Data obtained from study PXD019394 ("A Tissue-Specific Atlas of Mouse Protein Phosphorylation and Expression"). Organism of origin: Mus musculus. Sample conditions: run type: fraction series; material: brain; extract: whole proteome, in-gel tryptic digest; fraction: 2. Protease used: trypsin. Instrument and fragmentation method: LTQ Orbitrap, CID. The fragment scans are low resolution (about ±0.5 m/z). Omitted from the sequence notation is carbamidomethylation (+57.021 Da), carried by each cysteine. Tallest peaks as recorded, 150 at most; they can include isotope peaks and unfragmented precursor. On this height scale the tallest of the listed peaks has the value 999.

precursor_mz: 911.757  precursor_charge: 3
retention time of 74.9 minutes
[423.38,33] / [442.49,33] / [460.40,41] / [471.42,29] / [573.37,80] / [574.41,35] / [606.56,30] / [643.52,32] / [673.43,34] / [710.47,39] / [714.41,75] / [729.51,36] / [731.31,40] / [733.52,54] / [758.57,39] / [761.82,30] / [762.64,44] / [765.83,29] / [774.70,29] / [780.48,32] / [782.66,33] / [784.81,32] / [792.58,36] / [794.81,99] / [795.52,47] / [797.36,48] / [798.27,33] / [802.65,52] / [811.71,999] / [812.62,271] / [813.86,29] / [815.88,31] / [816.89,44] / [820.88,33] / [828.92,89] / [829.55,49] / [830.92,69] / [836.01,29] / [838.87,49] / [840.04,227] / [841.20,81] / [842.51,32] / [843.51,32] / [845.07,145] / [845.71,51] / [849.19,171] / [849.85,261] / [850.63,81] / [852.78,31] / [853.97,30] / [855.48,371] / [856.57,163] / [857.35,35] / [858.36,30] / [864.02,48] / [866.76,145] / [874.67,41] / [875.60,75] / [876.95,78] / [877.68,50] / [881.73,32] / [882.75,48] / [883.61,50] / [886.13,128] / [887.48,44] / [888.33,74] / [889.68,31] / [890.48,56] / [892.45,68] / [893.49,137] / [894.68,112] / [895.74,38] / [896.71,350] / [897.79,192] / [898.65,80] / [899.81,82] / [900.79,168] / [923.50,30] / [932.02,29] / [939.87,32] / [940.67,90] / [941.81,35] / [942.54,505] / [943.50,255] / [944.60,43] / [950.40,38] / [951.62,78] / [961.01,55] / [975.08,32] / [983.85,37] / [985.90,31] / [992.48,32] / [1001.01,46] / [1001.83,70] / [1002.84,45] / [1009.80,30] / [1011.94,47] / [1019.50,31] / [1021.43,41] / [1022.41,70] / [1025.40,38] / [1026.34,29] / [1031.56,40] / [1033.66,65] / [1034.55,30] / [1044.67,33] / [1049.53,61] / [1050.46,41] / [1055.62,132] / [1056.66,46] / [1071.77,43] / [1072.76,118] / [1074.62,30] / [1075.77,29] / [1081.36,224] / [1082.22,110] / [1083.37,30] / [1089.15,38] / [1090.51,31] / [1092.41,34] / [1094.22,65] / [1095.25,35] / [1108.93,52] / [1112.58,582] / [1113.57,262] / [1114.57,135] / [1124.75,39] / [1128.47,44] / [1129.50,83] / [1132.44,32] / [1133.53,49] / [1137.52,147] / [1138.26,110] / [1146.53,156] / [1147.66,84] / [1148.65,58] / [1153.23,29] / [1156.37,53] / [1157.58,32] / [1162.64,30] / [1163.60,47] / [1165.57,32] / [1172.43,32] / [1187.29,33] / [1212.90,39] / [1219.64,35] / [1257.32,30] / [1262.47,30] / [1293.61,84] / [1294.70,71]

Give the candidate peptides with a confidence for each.
1. AMSAVLCCGPVFDNVGLSPDGYLYK, fairly high

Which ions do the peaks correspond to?
y3 423.38; b6 573.37; b6 iso1 574.41; y14^2+ 794.81; b15^2+ 811.71; b16^2+ 840.04; y7 855.48; y7 iso1 856.57; b8 893.49; b17^2+ 896.71; y8 942.54; y8 iso1 943.50; b9 950.40; y9 1055.62; y9 iso1 1056.66; y19^2+ 1081.36; y10 1112.58; y10 iso1 1113.57; y20^2+ 1137.52; b11 1146.53; b11 iso1 1147.66; b12 1293.61; b12 iso1 1294.70